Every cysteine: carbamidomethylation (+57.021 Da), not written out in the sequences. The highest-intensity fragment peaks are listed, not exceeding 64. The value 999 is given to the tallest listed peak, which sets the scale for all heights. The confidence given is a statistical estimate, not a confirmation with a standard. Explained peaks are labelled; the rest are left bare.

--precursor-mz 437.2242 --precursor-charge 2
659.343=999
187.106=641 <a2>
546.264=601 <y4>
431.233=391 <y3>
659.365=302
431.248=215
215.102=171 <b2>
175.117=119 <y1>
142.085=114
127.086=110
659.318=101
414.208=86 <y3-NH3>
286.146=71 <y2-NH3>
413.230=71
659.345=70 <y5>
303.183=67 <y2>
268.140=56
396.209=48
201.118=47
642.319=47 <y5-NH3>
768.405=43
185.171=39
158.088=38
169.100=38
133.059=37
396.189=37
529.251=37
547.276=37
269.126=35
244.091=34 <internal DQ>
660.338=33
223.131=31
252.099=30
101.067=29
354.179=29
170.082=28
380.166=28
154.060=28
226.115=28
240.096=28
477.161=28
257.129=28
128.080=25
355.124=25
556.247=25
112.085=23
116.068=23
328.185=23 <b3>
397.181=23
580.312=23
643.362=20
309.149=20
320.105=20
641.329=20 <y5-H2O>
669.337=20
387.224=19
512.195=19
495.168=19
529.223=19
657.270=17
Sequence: DVLDQQR (confidence 0.99)
Modifications: none
Elemental formula: C35H60N12O14
Monoisotopic mass: 872.4352 Da
Precursor mass error: -1.5 ppm
Matched intensity: 43%
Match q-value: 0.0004
Measured neutral mass: 872.434 Da
Residues whose order the peaks leave open: D1-V2

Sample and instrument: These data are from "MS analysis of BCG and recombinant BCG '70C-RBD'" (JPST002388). Sauton medium cultures; culture filtrate and cell lysate separated by SDS-PAGE; 40 and 60 kDa bands excised, reduced, alkylated, in-gel trypsin digestion; nanoLC on TripleTOF 5600+ in data-dependent mode. Sample details: organism: Mycobacterium bovis BCG; medium: Sauton medium; extract: SDS-PAGE gel band, in-gel trypsin digest. Protease: trypsin. Analysis was carried out on TripleTOF 5600.